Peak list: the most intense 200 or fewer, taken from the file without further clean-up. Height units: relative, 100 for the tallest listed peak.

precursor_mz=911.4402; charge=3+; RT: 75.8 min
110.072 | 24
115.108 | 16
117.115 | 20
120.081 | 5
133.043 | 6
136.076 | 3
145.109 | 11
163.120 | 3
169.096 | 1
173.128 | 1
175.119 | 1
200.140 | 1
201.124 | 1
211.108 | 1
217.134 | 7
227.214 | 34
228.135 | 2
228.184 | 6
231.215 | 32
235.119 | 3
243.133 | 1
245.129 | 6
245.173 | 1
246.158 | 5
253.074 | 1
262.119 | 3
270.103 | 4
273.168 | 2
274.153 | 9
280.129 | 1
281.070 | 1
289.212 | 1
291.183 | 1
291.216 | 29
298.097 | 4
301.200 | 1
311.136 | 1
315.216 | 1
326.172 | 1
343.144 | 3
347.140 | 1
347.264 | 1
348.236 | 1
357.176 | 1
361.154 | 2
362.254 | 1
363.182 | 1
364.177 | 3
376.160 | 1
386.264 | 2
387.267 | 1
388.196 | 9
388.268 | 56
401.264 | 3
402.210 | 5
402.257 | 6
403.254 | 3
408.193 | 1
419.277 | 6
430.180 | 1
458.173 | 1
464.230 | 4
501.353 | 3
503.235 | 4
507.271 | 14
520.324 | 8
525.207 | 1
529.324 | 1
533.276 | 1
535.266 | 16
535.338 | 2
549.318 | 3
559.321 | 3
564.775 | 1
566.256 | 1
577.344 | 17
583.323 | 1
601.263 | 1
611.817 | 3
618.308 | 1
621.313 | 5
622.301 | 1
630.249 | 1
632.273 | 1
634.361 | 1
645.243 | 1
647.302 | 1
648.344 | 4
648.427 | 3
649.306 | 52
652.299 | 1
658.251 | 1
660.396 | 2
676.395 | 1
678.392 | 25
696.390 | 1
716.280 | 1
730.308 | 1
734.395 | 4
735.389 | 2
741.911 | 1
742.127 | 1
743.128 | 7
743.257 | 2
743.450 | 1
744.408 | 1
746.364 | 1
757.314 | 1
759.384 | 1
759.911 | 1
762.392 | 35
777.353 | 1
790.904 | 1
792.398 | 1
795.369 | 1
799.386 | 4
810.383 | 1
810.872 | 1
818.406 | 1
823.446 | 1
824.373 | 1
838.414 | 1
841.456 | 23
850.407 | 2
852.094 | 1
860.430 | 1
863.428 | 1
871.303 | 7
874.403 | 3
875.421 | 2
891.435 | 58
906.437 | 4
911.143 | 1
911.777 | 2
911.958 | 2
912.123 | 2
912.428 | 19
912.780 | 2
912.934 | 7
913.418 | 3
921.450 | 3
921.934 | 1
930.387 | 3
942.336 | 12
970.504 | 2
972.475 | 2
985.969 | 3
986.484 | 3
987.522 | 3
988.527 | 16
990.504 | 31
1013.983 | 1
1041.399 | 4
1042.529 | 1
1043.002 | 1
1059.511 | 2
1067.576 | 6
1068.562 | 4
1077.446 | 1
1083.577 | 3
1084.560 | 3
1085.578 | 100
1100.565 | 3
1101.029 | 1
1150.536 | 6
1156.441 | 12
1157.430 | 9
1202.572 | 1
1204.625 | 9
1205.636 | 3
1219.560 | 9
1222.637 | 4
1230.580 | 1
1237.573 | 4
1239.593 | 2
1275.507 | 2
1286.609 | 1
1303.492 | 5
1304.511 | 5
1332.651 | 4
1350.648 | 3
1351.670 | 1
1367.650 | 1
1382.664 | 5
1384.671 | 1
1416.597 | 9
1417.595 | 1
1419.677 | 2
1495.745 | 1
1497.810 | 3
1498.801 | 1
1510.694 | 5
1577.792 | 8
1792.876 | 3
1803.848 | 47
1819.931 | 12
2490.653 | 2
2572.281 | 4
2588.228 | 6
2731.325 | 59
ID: (+144.10)-ENFNIEVC(+57.02)SLC(+57.02)HPFYTGTQK(+144.10)
ID confidence: 0.99
Elemental formula: C115[13C]6H182N30[15N]2O36S2
Calculated monoisotopic mass: 2731.2978 Da
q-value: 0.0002
Source protein: Large ribosomal subunit protein bL31 (rpmE, Q5F513)
Taxon: Neisseria gonorrhoeae
Order not shown by the fragments: none
Labelled peaks: {"291.216": "y1", "419.277": "y2", "520.324": "y3", "577.344": "y4", "678.392": "y5", "841.456": "y6", "988.527": "y7", "1085.578": "y8", "1222.637": "y9", "611.817": "y9++", "1382.664": "y10", "1495.745": "y11", "921.450": "y14++", "985.969": "y15++", "274.153": "b1", "388.196": "b2", "535.266": "b3", "649.306": "b4", "762.392": "b5", "891.435": "b6", "990.504": "b7", "1150.536": "b8", "1237.573": "b9", "1350.648": "b10", "1510.694": "b11", "824.373": "b12++", "401.264": "y2-H2O", "823.446": "y6-H2O", "1067.576": "y8-H2O", "1204.625": "y9-H2O", "874.403": "b6-NH3", "1219.560": "b9-H2O", "1332.651": "b10-H2O", "246.158": "a1", "507.271": "a3", "621.313": "a4", "734.395": "a5", "173.128": "internal-SL-CO", "200.140": "internal-NI-CO", "201.124": "internal-SL", "217.134": "internal-PF-CO", "228.135": "internal-NI", "235.119": "internal-HP", "243.133": "internal-IE", "245.129": "internal-PF", "262.119": "internal-NF", "270.103": "internal-C(+57.02)H-CO", "298.097": "internal-C(+57.02)H", "343.144": "internal-C(+57.02)SL-H2O", "347.140": "internal-VC(+57.02)S", "357.176": "internal-NIE", "361.154": "internal-C(+57.02)SL", "376.160": "internal-NFN", "408.193": "internal-PFY", "110.072": "immonium H", "120.081": "immonium F", "133.043": "immonium C(cam)", "136.076": "immonium Y", "145.109": "whole tag", "115.108": "reporter", "117.115": "reporter", "1205.636": "y9-H2O isotope"}

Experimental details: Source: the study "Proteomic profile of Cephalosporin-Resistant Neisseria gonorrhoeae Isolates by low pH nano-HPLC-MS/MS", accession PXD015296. The sample was prepared from Neisseria gonorrhoeae. The study compares the whole-cell proteomes of three extended-spectrum cephalosporin-resistant Neisseria gonorrhoeae clinical isolates with the susceptible reference strain ATCC 49226 to explore resistance mechanisms. All four strains were labelled with iTRAQ 4plex, mixed, and fractionated by high-pH reversed-phase chromatography before low-pH nano-LC-MS/MS. Cleavage enzyme: trypsin. What were the spectra measured on? Q Exactive.